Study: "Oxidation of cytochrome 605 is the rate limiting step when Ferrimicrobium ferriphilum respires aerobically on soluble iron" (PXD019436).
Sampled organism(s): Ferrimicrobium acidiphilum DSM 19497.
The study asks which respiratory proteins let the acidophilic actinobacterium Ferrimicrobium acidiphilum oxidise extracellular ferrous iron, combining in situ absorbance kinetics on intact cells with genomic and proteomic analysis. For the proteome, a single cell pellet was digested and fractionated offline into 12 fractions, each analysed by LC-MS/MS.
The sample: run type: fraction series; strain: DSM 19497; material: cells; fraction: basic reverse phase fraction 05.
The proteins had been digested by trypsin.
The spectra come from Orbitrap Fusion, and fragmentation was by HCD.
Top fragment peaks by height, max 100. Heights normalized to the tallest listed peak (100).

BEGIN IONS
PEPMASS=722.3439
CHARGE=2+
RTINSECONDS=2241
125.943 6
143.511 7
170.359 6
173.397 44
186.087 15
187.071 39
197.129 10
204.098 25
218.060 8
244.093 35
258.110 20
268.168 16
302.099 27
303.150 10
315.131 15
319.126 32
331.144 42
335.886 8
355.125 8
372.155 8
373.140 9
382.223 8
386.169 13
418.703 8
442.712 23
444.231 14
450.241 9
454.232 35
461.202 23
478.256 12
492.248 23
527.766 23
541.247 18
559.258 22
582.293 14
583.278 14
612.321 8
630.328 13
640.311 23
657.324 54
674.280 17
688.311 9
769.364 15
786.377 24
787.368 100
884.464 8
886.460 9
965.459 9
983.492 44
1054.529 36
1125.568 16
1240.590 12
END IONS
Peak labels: 204.098 (y2 +QG), 319.126 (y3 +D), 461.202 (y5 +AA), 657.324 (y7 +PV), 218.060 (b2 +C[+57.0215]G), 331.144 (b3 +I), 444.231 (b4 +L), 559.258 (b5 +N[+0.9840]), 787.368 (b7 +VE), 983.492 (b9 +PV), 1054.529 (b10 +A), 1125.568 (b11 +A), 1240.590 (b12 +D), 186.087 (y2-H2O), 187.071 (y2-NH3), 302.099 (y3-NH3), 372.155 (y4-H2O), 373.140 (y4-NH3), 541.247 (b5-H2O), 640.311 (b6-H2O), 769.364 (b7-H2O), 303.150 (a3), 197.129 (int PV), 244.093 (int DQ), 258.110 (int AAD), 268.168 (int PVA), 315.131 (int ADQ), 386.169 (int AADQ), 454.232 (int PVAAD), 582.293 (int PVAADQ)
What it could be:
  C[+57.0215]GILN[+0.9840]VEPVAADQG 0.99
Modifications: carbamidomethylation on C1 and deamidation on N5
Chemical formula: C60H98N16O23S
Calculated mass: 1442.6711 Da
Error: +1.5 ppm
Intensity explained: 72%
Bonds covered: 9 of 13
Source protein: DUF4232 domain-containing protein (FEAC_03240, A0A0D8FYV9)
Residues: 199-212
Order not fixed by the main ion series: C1-G2, V6-E7, P8-V9, Q13-G14